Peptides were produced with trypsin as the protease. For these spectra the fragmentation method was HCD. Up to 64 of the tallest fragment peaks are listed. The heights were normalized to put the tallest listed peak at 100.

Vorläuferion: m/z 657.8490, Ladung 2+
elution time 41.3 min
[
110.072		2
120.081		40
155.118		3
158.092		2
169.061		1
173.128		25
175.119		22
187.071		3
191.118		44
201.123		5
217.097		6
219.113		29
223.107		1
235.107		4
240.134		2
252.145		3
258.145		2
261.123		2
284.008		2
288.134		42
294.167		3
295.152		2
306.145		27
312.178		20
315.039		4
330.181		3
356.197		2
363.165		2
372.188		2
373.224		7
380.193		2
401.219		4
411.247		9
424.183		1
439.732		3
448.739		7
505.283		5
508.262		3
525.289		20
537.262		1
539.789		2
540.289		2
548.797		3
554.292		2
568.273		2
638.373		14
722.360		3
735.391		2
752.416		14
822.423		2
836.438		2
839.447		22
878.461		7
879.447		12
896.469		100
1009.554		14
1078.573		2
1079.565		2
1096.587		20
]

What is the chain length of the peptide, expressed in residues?
12 residues long.

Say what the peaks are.
175.12,y1 +R
312.18,y2 +H
411.25,y3 +V
525.29,y4 +N
638.37,y5 +L
752.42,y6 +N
839.45,y7 +S
896.47,y8 +G
448.74,y8^2+
1009.55,y9 +I
505.28,y9^2+
1096.59,y10 +S
548.80,y10^2+
219.11,b2 +AF
306.15,b3 +S
158.09,y1-NH3
294.17,y2-H2O
295.15,y2-NH3
508.26,y4-NH3
735.39,y6-NH3
822.42,y7-NH3
878.46,y8-H2O
879.45,y8-NH3
439.73,y8-H2O^2+
1078.57,y10-H2O
1079.57,y10-NH3
539.79,y10-H2O^2+
540.29,y10-NH3^2+
288.13,b3-H2O
401.22,b4-H2O
191.12,a2
173.13,int. SI-CO
201.12,int. SI
217.10,int. FS-H2O
235.11,int. FS
240.13,int. SIG-H2O
258.15,int. SIG
372.19,int. IGSN
110.07,imm(H)
120.08,imm(F)

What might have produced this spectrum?
AFSIGSNLNVHR [very strong, 99%]

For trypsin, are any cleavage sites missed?
No missed cleavages.